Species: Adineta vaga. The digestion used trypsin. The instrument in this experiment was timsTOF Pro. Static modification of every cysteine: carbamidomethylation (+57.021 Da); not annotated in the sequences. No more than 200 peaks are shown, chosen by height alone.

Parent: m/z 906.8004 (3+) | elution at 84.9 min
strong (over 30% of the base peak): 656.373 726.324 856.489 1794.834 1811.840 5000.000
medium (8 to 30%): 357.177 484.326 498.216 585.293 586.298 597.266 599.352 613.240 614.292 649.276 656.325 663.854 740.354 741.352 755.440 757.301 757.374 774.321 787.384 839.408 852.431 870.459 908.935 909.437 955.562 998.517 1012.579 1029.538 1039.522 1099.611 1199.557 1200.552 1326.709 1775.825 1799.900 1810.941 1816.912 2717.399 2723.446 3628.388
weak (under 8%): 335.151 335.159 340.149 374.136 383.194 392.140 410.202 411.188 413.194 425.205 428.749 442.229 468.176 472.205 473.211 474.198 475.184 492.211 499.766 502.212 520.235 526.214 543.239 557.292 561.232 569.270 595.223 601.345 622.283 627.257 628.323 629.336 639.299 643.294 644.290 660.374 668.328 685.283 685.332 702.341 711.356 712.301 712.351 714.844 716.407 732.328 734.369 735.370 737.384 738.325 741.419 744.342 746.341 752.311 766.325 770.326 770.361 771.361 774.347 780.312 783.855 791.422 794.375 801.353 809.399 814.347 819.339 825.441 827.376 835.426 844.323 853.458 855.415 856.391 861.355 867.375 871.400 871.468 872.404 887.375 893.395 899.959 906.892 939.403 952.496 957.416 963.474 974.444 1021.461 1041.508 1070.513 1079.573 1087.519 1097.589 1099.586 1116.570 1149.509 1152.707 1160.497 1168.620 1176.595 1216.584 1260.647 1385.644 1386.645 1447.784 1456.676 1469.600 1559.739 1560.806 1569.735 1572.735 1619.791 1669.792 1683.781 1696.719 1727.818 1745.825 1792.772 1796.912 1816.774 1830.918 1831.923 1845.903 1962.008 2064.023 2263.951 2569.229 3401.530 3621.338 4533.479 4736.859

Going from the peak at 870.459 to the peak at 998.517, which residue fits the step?
The gap is 128.058, which matches glutamine (Q), residue mass 128.059.

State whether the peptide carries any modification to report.
No modifications to list.

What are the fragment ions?
b3-NH3 (340.149) | b3 (357.177) | y8^2 (428.749) | b4 (472.205) | b4 M+1 (473.211) | y4 (484.326) | a5 (557.292) | b5 (585.293) | b5 M+1 (586.298) | y5 (599.352) | b6-NH3 (639.299) | b6 (656.325) | y6 (656.373) | b7-NH3 (740.354) | b7-NH3 M+1 (741.352) | y7 (755.440) | b7 (757.374) | y8 (856.489) | b8 (870.459) | b8 M+1 (871.468) | y9 (955.562) | b9 (998.517) | y10 (1012.579) | b10-H2O (1079.573) | b10 (1097.589) | y11 (1099.611) | b11 (1260.647) | b14 (1619.791) | b16-H2O (1745.825) | y17-H2O (1830.918) | y17-H2O M+1 (1831.923) | y18 (1962.008)

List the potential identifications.
#1 LENDLATIQVYEETSGVTVGDPVLR, 0.99
Probably mixed in: QLDAWCSLILDYCR, charge 2, m/z 906.93; its peaks: y2 (335.151) | y3 (498.216) | y4 (613.240) | b5 (614.292) | y5 (726.324) | b6 (774.321) | y6 (839.408) | b7 (861.355) | y7 (952.496) | b8 (974.444) | y8 (1039.522) | b9 (1087.519) | y9 (1199.557) | y10 (1385.644) | y11 (1456.676)